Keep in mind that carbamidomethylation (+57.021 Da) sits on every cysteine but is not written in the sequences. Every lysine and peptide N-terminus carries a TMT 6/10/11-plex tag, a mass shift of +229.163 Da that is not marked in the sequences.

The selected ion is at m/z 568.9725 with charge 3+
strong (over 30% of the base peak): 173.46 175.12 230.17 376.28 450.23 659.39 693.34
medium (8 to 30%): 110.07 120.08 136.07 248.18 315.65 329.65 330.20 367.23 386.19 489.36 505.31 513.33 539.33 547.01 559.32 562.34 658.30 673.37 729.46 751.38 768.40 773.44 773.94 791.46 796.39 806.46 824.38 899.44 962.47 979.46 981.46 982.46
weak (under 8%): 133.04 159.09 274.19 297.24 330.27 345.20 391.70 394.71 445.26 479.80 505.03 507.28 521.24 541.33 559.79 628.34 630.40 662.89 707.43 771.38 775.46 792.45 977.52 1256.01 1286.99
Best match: MCHLQFPGEK
Probability correct: 99%
Mods: only the fixed ones | Theoretical neutral mass: 1703.8893 Da | Precursor mass error: +3.7 ppm | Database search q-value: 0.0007 | Species: Homo sapiens
Annotation:
immonium H: 110.07
immonium F: 120.08
immonium C(cam): 133.04
tag ion: 230.17
b3++: 329.65
y4++: 330.20
y1+: 376.28
b4++: 386.19
b5++: 450.23
y2+: 505.31
b2+: 521.24
y3+: 562.34
b3+: 658.30
y4+: 659.39
b4+: 771.38
y5+: 806.46
b5+: 899.44

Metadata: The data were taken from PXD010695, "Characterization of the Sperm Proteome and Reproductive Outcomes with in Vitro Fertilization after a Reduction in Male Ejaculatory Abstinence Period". Taxonomy: Homo sapiens. Sample details: material: sperm from semen; clinical group: normal. Cleavage enzyme: trypsin. Acquired on Orbitrap Fusion with HCD.